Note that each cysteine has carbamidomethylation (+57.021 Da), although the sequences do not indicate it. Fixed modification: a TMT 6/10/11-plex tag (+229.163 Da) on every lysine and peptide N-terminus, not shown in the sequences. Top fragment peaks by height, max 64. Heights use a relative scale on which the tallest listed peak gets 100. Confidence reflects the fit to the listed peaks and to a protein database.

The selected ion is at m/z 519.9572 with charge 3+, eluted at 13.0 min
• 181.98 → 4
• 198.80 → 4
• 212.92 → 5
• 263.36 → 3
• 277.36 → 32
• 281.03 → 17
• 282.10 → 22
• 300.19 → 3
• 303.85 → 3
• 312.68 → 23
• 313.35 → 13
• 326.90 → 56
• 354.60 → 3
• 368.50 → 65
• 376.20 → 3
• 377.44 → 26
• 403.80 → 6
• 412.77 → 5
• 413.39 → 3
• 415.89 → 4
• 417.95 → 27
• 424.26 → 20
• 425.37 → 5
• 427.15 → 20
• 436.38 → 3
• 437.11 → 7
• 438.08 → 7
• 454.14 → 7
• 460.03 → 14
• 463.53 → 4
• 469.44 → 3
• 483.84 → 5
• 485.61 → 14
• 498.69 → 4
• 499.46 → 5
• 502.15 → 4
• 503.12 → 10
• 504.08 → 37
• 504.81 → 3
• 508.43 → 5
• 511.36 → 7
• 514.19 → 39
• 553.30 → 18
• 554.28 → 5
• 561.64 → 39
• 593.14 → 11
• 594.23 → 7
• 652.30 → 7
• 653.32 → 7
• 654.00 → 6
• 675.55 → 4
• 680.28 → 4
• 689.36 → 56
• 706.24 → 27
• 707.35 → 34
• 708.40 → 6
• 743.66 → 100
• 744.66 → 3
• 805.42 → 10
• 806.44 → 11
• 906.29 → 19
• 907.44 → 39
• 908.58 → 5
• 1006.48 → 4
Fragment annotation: 181.98 = y1 +Y, 437.11 = y4 +PSA, 593.14 = y5 +R, 706.24 = y6 +L, 805.42 = y7 +V, 906.29 = y8 +T, 503.12 = y9(2+) +V, 424.26 = b2 +GH, 553.30 = b3 +E, 277.36 = b3(2+), 652.30 = b4 +V, 326.90 = b4(2+), 377.44 = b5(2+) +T, 427.15 = b6(2+) +V, 561.64 = b8(2+) +LR, 689.36 = b11(2+) +PSA, 417.95 = b6-H2O(2+), 514.19 = parent-H2O(3+), 425.37 = b2 13C, 554.28 = b3 13C
Candidate sequences:
1. GHEVTVLRPSAY, 99%
Mods: only the fixed ones
Chemical formula: C67[13C]4H113N18[15N]O20
Calculated monoisotopic mass: 1556.8514 Da
Share of listed intensity explained: 45%
Bond coverage: 8 of 11
Order not fixed by the main ion series: G1-H2, P9-A11

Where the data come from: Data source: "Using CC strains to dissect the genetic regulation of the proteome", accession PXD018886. organism=Mus musculus. Sample conditions: material: liver; strain: Collaborative Cross inbred strains (mixed); mixed: 10 Collaborative Cross mice of both sexes plus pooled reference channel. enzyme=trypsin. Note that the data were acquired on Orbitrap Fusion Lumos with CID fragmentation. Fragment tolerance: 0.5 m/z.